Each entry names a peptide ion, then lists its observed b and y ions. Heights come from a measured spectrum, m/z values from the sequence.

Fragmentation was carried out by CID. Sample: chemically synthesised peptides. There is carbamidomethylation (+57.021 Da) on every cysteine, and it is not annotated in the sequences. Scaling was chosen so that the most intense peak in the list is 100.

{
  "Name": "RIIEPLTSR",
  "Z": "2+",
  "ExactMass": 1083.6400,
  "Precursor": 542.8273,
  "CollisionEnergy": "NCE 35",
  "mz_values": [175.119, 256.663, 262.151, 270.192, 287.171, 305.190, 361.732, 363.199, 383.277, 412.255, 455.771, 464.777, 476.283, 512.319, 573.336, 609.372, 702.378, 722.456, 815.462, 823.504, 910.536, 928.546],
  "intensity_values": [11, 1, 3, 3, 1, 1, 1, 3, 9, 3, 1, 1, 2, 100, 100, 3, 7, 28, 24, 13, 16, 38],
  "assignment": ["y(1)", "b(4)^2+", "y(2)", "b(2)", "y(5)^2+", "b(5)^2+", "b(6)^2+", "y(3)", "b(3)", "b(7)^2+", "b(8)^2+", "y(8)^2+", "y(4)", "b(4)", "y(5)", "b(5)", "y(6)", "b(6)", "y(7)", "b(7)", "b(8)", "y(8)"]
}

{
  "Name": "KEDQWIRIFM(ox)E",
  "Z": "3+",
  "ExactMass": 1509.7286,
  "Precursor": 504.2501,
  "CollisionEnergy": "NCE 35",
  "mz_values": [148.060, 187.090, 251.119, 258.145, 295.096, 344.158, 356.178, 373.172, 400.701, 412.720, 442.164, 478.751, 535.293, 555.248, 569.789, 608.827, 627.303, 682.345, 687.310, 691.824, 711.349, 800.394, 824.433, 956.495, 1010.513, 1069.579, 1216.647],
  "intensity_values": [5, 1, 1, 1, 10, 6, 1, 1, 6, 1, 5, 26, 27, 6, 1, 48, 1, 100, 8, 1, 10, 1, 2, 1, 1, 1, 1],
  "assignment": ["y(1)", "b(3)^2+", "b(4)^2+", "b(2)", "y(2)", "b(5)^2+", "y(5)^2+", "b(3)", "b(6)^2+", "y(6)^2+", "y(3)", "b(7)^2+", "b(8)^2+", "y(4)", "y(8)^2+", "b(9)^2+", "y(9)^2+", "b(10)^2+", "b(5)", "y(10)^2+", "y(5)", "b(6)", "y(6)", "b(7)", "y(7)", "b(8)", "b(9)"]
}

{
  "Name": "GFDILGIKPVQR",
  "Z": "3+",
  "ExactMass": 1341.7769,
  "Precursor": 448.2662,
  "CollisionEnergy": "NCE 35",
  "mz_values": [175.119, 201.627, 205.097, 250.153, 303.178, 314.200, 320.124, 370.742, 399.253, 402.246, 422.750, 433.208, 455.795, 471.276, 499.299, 512.337, 546.292, 569.851, 603.314, 627.394, 643.385, 716.398, 740.478, 797.499, 844.493, 941.545],
  "intensity_values": [1, 1, 6, 5, 1, 2, 3, 1, 15, 1, 3, 3, 5, 1, 13, 11, 6, 100, 1, 1, 1, 4, 1, 1, 2, 1],
  "assignment": ["y(1)", "y(3)^2+", "b(2)", "y(4)^2+", "y(2)", "y(5)^2+", "b(3)", "y(6)^2+", "y(7)^2+", "y(3)", "b(8)^2+", "b(4)", "y(8)^2+", "b(9)^2+", "y(4)", "y(9)^2+", "b(5)", "y(10)^2+", "b(6)", "y(5)", "y(11)^2+", "b(7)", "y(6)", "y(7)", "b(8)", "b(9)"]
}

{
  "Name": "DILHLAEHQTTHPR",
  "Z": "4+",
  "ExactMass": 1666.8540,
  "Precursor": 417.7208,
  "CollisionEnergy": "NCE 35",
  "mz_values": [136.589, 137.082, 170.764, 175.119, 204.447, 205.119, 229.118, 240.134, 247.133, 272.172, 292.819, 306.167, 332.195, 335.834, 342.202, 353.186, 359.513, 370.196, 386.868, 396.716, 397.207, 409.231, 438.725, 442.894, 465.246, 466.237, 479.261, 480.588, 503.247, 510.278, 518.283, 529.275, 538.765, 579.799, 592.345, 595.307, 611.326, 630.323, 663.382, 663.837, 698.852, 739.385, 792.425, 1005.486, 1259.638],
  "intensity_values": [1, 1, 1, 1, 1, 1, 6, 1, 1, 5, 2, 1, 1, 1, 1, 1, 2, 2, 1, 1, 4, 7, 2, 18, 2, 4, 1, 100, 1, 1, 1, 1, 3, 1, 1, 10, 2, 1, 1, 1, 1, 1, 1, 1, 1],
  "assignment": ["y(2)^2+", "y(3)^3+", "y(4)^3+", "y(1)", "y(5)^3+", "y(3)^2+", "b(2)", "b(4)^2+", "y(6)^3+", "y(2)", "y(7)^3+", "y(5)^2+", "b(6)^2+", "y(8)^3+", "b(3)", "b(9)^3+", "y(9)^3+", "y(6)^2+", "b(10)^3+", "b(7)^2+", "y(10)^3+", "y(3)", "y(7)^2+", "y(11)^3+", "b(8)^2+", "b(12)^3+", "b(4)", "y(12)^3+", "y(8)^2+", "y(4)", "y(13)^3+", "b(9)^2+", "y(9)^2+", "b(10)^2+", "b(5)", "y(10)^2+", "y(5)", "b(11)^2+", "b(6)", "y(11)^2+", "b(12)^2+", "y(6)", "b(7)", "y(8)", "b(11)"]
}

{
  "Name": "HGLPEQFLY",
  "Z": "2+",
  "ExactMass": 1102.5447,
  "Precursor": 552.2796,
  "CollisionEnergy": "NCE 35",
  "mz_values": [182.081, 195.088, 203.116, 295.165, 308.172, 331.666, 405.201, 405.224, 442.234, 461.743, 534.267, 570.292, 662.326, 699.335, 796.388, 809.394, 909.472, 922.478],
  "intensity_values": [11, 1, 1, 7, 1, 1, 27, 27, 3, 100, 4, 1, 9, 1, 2, 30, 1, 38],
  "assignment": ["y(1)", "b(2)", "b(4)^2+", "y(2)", "b(3)", "b(6)^2+", "b(7)^2+", "b(4)", "y(3)", "b(8)^2+", "b(5)", "y(4)", "b(6)", "y(5)", "y(6)", "b(7)", "y(7)", "b(8)"]
}

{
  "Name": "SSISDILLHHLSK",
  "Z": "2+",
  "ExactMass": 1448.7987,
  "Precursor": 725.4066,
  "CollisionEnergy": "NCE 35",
  "mz_values": [234.145, 288.155, 347.229, 375.187, 424.261, 480.803, 484.288, 490.214, 538.317, 552.296, 581.833, 603.298, 608.838, 621.347, 638.375, 652.354, 681.891, 716.383, 734.431, 829.467, 847.515, 960.599, 966.525, 1075.626, 1103.584, 1162.658, 1216.668, 1275.742, 1303.700, 1362.774],
  "intensity_values": [6, 2, 7, 1, 1, 6, 25, 6, 5, 5, 16, 11, 12, 35, 21, 26, 10, 100, 17, 9, 34, 22, 26, 11, 12, 17, 20, 1, 4, 1],
  "assignment": ["y(2)", "b(3)", "y(3)", "b(4)", "y(7)^2+", "y(8)^2+", "y(4)", "b(5)", "y(9)^2+", "b(10)^2+", "y(10)^2+", "b(6)", "b(11)^2+", "y(5)", "y(11)^2+", "b(12)^2+", "y(12)^2+", "b(7)", "y(6)", "b(8)", "y(7)", "y(8)", "b(9)", "y(9)", "b(10)", "y(10)", "b(11)", "y(11)", "b(12)", "y(12)"]
}

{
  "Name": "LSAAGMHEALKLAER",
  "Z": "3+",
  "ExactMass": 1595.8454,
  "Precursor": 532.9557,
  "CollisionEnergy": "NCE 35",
  "mz_values": [152.584, 175.119, 188.103, 201.123, 244.645, 272.160, 304.162, 308.692, 343.198, 365.235, 375.199, 399.184, 400.219, 400.753, 434.703, 465.274, 488.283, 491.245, 533.804, 555.292, 599.324, 611.834, 616.378, 627.835, 647.353, 663.353, 698.872, 711.874, 729.462, 742.388, 797.361, 800.499, 868.398, 929.541, 981.482, 1066.600, 1109.577, 1222.661],
  "intensity_values": [1, 4, 1, 5, 2, 3, 1, 1, 3, 1, 3, 1, 4, 4, 1, 3, 9, 2, 1, 3, 10, 3, 2, 58, 2, 41, 100, 9, 1, 53, 2, 1, 1, 1, 3, 1, 1, 1],
  "assignment": ["y(2)^2+", "y(1)", "y(3)^2+", "b(2)", "y(4)^2+", "b(3)", "y(2)", "y(5)^2+", "b(4)", "y(6)^2+", "y(3)", "b(8)^2+", "b(5)", "y(7)^2+", "b(9)^2+", "y(8)^2+", "y(4)", "b(10)^2+", "y(9)^2+", "b(11)^2+", "y(10)^2+", "b(12)^2+", "y(5)", "y(11)^2+", "b(13)^2+", "y(12)^2+", "y(13)^2+", "b(14)^2+", "y(6)", "y(14)^2+", "b(8)", "y(7)", "b(9)", "y(8)", "b(10)", "y(9)", "b(11)", "b(12)"]
}

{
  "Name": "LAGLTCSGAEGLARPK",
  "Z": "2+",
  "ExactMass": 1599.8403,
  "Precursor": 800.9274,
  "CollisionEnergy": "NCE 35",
  "mz_values": [242.150, 244.166, 355.234, 400.267, 421.248, 456.282, 471.304, 493.275, 573.290, 584.388, 616.312, 623.814, 641.409, 679.348, 680.356, 703.344, 708.867, 727.875, 744.385, 760.366, 770.452, 831.403, 841.489, 898.510, 960.445, 985.543, 1017.467, 1130.551, 1145.573, 1201.588, 1246.621, 1357.689, 1359.705, 1416.726, 1454.742, 1487.763],
  "intensity_values": [4, 6, 3, 13, 1, 5, 21, 1, 8, 8, 3, 43, 64, 8, 15, 2, 100, 4, 33, 4, 31, 3, 16, 48, 11, 56, 6, 5, 58, 4, 62, 43, 3, 6, 1, 1],
  "assignment": ["b(3)", "y(2)", "b(4)", "y(3)", "y(8)^2+", "b(5)", "y(4)", "y(10)^2+", "y(11)^2+", "y(5)", "b(6)", "y(12)^2+", "y(6)", "b(14)^2+", "y(13)^2+", "b(7)", "y(14)^2+", "b(15)^2+", "y(15)^2+", "b(8)", "y(7)", "b(9)", "y(8)", "y(9)", "b(10)", "y(10)", "b(11)", "b(12)", "y(11)", "b(13)", "y(12)", "b(14)", "y(13)", "y(14)", "b(15)", "y(15)"]
}

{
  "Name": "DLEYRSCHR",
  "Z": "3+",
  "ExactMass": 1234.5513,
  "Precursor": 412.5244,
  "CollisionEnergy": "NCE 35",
  "mz_values": [175.119, 229.118, 236.608, 280.124, 312.178, 339.166, 358.161, 358.174, 382.682, 439.706, 462.698, 472.209, 504.227, 521.224, 531.227, 559.241, 560.769, 677.325, 715.342, 764.357, 924.388],
  "intensity_values": [1, 7, 1, 1, 1, 1, 3, 3, 1, 15, 1, 1, 100, 1, 1, 1, 1, 1, 1, 1, 1],
  "assignment": ["y(1)", "b(2)", "y(3)^2+", "y(4)^2+", "y(2)", "b(5)^2+", "b(3)", "y(5)^2+", "b(6)^2+", "y(6)^2+", "b(7)^2+", "y(3)", "y(7)^2+", "b(4)", "b(8)^2+", "y(4)", "y(8)^2+", "b(5)", "y(5)", "b(6)", "b(7)"]
}

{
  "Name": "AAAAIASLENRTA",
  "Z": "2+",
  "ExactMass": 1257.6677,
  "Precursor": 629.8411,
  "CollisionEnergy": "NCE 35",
  "mz_values": [191.103, 214.119, 285.156, 347.204, 352.190, 398.240, 431.225, 461.247, 469.277, 487.767, 523.285, 534.793, 556.309, 558.804, 585.317, 590.289, 594.323, 669.393, 703.373, 790.405, 798.436, 861.442, 912.479, 974.527, 1045.564, 1068.580, 1116.601, 1169.627],
  "intensity_values": [5, 4, 13, 6, 1, 22, 1, 21, 27, 1, 3, 69, 11, 3, 100, 44, 3, 19, 14, 42, 15, 48, 6, 12, 2, 33, 1, 1],
  "assignment": ["y(2)", "b(3)", "b(4)", "y(3)", "y(6)^2+", "b(5)", "y(8)^2+", "y(4)", "b(6)", "y(9)^2+", "y(10)^2+", "b(11)^2+", "b(7)", "y(11)^2+", "b(12)^2+", "y(5)", "y(12)^2+", "b(8)", "y(6)", "y(7)", "b(9)", "y(8)", "b(10)", "y(9)", "y(10)", "b(11)", "y(11)", "b(12)"]
}

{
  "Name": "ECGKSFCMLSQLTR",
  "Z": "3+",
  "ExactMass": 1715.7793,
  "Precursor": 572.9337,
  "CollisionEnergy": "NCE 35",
  "mz_values": [175.119, 195.129, 238.102, 259.158, 276.167, 290.081, 302.674, 347.102, 355.152, 359.216, 389.251, 424.737, 435.168, 475.197, 500.688, 504.752, 517.309, 557.230, 562.229, 578.286, 600.746, 604.341, 621.802, 664.775, 709.297, 714.360, 717.425, 721.317, 771.841, 794.376, 848.466, 869.328, 1000.369, 1008.497, 1113.453, 1200.485],
  "intensity_values": [5, 1, 1, 2, 16, 5, 8, 26, 2, 8, 20, 4, 2, 3, 6, 17, 37, 12, 4, 1, 2, 100, 3, 3, 2, 22, 27, 5, 3, 2, 10, 2, 2, 1, 1, 1],
  "assignment": ["y(1)", "y(3)^2+", "b(4)^2+", "y(4)^2+", "y(2)", "b(2)", "y(5)^2+", "b(3)", "b(6)^2+", "y(6)^2+", "y(3)", "y(7)^2+", "b(7)^2+", "b(4)", "b(8)^2+", "y(8)^2+", "y(4)", "b(9)^2+", "b(5)", "y(9)^2+", "b(10)^2+", "y(5)", "y(10)^2+", "b(11)^2+", "b(6)", "y(12)^2+", "y(6)", "b(12)^2+", "b(13)^2+", "y(13)^2+", "y(7)", "b(7)", "b(8)", "y(8)", "b(9)", "b(10)"]
}